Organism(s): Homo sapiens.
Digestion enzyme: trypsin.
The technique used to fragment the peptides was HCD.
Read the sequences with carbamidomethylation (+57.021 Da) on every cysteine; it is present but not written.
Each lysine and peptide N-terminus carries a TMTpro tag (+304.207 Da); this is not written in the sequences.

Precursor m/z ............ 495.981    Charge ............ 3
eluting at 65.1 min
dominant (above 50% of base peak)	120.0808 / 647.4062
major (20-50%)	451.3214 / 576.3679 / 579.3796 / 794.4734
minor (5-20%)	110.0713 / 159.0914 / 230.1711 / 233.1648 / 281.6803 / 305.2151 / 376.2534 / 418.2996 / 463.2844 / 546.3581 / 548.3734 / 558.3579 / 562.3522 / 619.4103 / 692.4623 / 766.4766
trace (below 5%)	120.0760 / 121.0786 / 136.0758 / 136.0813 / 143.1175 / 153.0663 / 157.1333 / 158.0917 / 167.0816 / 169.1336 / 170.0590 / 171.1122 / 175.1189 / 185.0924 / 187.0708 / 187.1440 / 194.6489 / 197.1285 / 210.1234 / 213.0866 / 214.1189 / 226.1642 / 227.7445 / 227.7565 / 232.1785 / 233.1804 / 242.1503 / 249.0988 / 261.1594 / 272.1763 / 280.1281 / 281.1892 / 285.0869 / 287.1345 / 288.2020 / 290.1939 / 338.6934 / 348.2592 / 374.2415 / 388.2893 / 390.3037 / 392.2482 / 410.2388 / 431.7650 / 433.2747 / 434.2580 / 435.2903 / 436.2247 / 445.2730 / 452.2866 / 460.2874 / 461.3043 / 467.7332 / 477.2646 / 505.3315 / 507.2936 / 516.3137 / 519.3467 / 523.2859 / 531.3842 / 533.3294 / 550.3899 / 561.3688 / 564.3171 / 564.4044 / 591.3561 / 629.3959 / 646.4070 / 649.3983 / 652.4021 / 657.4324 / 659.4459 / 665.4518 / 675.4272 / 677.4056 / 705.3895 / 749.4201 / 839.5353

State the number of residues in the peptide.
Peptide length = 8 residues.

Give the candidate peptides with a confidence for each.
ASLAFLQK, firm, 99%

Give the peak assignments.
y1 +K	451.3214
y1(2+)	226.1642
y2 +Q	579.3796
y2(2+)	290.1939
y3 +L	692.4623
y4 +F	839.5353
b1 +A	376.2534
b2 +S	463.2844
b3 +L	576.3679
b4 +A	647.4062
b5 +F	794.4734
y2-H2O	561.3688
y2-NH3	562.3522
y2-NH3(2+)	281.6803
b2-H2O	445.2730
b3-H2O	558.3579
b4-H2O	629.3959
a1	348.2592
a2	435.2903
a3	548.3734
a4	619.4103
a5	766.4766
internal FL-CO	233.1648
internal LQ	242.1503
internal FL	261.1594
immonium F	120.0808
cleaved tag	305.2151

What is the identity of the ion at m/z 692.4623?
m/z: 692.4623 | Ion: y3 | Description: the last 3 residues (LQK), charge 1+

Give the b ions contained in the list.
b1, b2, b3, b4 and b5.

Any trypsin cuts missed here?
None.

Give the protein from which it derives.
Platelet-activating factor acetylhydrolase (PLA2G7, Q13093), residues 387 to 394.